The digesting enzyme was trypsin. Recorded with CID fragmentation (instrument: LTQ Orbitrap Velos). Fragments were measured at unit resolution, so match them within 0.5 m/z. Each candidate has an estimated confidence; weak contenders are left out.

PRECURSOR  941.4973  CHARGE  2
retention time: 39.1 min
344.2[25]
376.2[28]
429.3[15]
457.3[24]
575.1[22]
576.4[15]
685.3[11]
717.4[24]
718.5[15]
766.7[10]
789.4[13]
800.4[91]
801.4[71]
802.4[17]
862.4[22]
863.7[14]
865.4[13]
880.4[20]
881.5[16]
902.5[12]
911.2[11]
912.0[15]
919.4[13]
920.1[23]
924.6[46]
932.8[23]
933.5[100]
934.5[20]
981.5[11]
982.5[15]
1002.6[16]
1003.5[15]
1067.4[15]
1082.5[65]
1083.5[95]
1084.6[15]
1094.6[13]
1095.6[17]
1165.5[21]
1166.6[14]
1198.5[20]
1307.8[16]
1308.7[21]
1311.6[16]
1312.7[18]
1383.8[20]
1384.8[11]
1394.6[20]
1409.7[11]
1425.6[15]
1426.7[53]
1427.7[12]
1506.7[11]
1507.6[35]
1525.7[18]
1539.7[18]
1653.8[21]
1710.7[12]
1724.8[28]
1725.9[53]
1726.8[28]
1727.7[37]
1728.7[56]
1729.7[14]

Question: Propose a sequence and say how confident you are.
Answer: (tmt)-NINNDTTYC(nem)IK(tmt) - 0.99

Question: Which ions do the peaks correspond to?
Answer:
344.2 b1
376.2 y1
429.3 a2
457.3 b2
685.3 b4
717.4 y3
800.4 b5
862.4 y4-H2O
880.4 y4
981.5 y5
1002.6 b7
1082.5 y6
1165.5 b8
1166.6 b8 13C
1311.6 y8
1425.6 y9
1506.7 b10

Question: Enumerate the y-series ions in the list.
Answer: y1, y3, y4, y5, y6, y8 and y9.

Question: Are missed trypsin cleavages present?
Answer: There are none.